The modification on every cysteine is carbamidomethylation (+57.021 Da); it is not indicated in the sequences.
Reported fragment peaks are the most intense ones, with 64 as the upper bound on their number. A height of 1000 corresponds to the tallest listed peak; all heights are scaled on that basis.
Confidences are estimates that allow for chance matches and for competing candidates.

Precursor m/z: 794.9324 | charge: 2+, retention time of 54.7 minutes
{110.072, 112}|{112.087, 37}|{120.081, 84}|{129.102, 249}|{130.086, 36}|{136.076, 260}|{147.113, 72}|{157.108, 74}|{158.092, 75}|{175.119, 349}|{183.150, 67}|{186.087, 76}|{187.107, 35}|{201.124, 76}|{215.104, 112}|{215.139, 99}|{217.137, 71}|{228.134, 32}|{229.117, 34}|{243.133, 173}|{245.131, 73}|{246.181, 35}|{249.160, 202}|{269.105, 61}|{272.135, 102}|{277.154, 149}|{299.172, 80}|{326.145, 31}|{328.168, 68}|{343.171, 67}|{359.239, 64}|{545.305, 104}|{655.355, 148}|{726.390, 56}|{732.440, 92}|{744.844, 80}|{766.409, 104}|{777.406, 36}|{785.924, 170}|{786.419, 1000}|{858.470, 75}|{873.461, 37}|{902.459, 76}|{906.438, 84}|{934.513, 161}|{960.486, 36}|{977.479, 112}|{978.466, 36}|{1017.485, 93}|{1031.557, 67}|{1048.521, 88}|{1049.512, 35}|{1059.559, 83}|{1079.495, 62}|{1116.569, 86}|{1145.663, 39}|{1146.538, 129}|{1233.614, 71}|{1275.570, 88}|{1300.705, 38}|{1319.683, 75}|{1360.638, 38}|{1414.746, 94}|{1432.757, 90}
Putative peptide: RINAAEAFSVGLANR, probability 99%
Modifications: none
Chemical formula: C68H113N23O21
Calculated mass: 1587.8481 Da
Error: +1.3 ppm
Matched intensity: 46%
Bond coverage: 10 of 14
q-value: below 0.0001
Observed mass: 1587.850 Da
Residues whose order the peaks leave open: N3-E6, L12-A13
Peak assignments: immonium R-NH3 at 112.09, immonium F at 120.08, y1-H2O at 157.11, y1-NH3 at 158.09, y1 at 175.12, internal-NA at 186.09, internal-SV at 187.11, internal-IN at 228.13, y2-NH3 at 272.14, internal-INA at 299.17, y3-NH3 at 343.17, b6 at 655.36, b7 at 726.39, prec-H2O²⁺ at 785.92, prec-NH3²⁺ at 786.42, b8 at 873.46, y9 at 934.51, b9 at 960.49, b10 at 1059.56, b11 at 1116.57, b13 at 1300.71, y13 at 1319.68, b14 at 1414.75, y14 at 1432.76

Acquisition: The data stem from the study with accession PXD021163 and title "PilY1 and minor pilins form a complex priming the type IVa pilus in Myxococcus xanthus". This one is from Myxococcus xanthus DK 1622. The protein sample was treated with trypsin for digestion. The mass spectrometer was Q Exactive.